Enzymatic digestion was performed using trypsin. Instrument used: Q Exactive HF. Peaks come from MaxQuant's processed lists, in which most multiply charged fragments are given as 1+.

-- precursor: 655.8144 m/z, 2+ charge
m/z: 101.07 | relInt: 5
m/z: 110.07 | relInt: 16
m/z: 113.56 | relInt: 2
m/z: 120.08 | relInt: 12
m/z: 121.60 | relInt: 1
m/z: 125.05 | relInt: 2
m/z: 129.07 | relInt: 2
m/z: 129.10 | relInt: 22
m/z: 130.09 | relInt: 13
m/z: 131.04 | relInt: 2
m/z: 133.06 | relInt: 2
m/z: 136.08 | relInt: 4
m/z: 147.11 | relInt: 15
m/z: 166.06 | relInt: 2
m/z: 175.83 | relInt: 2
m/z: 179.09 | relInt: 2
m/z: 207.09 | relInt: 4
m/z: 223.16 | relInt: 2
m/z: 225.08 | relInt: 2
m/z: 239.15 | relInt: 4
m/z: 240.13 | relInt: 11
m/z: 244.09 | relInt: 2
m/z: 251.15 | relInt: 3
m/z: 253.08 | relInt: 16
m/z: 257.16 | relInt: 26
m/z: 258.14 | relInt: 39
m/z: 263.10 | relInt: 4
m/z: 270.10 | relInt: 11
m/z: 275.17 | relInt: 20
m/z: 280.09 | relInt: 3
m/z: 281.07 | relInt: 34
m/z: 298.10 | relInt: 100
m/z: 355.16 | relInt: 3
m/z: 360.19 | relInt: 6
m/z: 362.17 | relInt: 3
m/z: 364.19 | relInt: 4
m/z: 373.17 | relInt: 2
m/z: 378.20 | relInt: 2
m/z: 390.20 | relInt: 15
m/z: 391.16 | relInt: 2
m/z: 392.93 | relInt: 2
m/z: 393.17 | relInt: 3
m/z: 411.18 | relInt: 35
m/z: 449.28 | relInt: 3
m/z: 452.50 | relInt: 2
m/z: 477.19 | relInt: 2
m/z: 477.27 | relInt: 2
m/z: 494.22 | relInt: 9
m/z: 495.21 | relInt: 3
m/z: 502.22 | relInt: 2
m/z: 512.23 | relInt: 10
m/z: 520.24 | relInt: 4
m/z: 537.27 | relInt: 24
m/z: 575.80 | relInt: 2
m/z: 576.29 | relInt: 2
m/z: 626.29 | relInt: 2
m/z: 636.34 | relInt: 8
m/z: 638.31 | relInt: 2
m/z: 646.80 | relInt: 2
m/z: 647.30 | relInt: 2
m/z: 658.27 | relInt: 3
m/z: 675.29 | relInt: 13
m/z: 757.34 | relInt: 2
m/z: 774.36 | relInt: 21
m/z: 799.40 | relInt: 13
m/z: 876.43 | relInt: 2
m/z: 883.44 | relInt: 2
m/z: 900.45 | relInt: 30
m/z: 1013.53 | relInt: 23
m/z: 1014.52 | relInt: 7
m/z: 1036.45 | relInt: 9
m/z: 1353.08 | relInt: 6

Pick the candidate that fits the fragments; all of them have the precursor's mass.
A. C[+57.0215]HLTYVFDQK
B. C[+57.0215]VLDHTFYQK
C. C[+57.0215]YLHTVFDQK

A (C[+57.0215]HLTYVFDQK). Ion matches (b and y): 15 for A, 4 for B and 9 for C.

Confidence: 0.99
Fragment ions:
Q immonium	101.07
H immonium	110.07
F immonium	120.08
y(1)-H2O	129.10
y(1)-NH3	130.09
Y immonium	136.08
y(1)	147.11
internal-HL-CO	223.16
internal-DQ	244.09
internal-HL	251.15
y(2)-H2O	257.16
y(2)-NH3	258.14
internal-FD	263.10
a(2)	270.10
y(2)	275.17
b(2)-H2O	280.09
b(2)	298.10
internal-LTY-H2O	360.19
internal-VFD	362.17
internal-TYV	364.19
y(3)-NH3	373.17
internal-LTY	378.20
y(3)	390.20
b(3)-H2O	393.17
b(3)	411.18
internal-LTYV	477.27
b(4)-H2O	494.22
b(4)	512.23
y(4)-NH3	520.24
y(4)	537.27
y(9)++	575.80
y(5)	636.34
parent-H2O++	646.80
parent-NH3++	647.30
b(5)	675.29
b(6)	774.36
y(6)	799.40
y(7)	900.45
y(8)	1013.53
b(8)	1036.45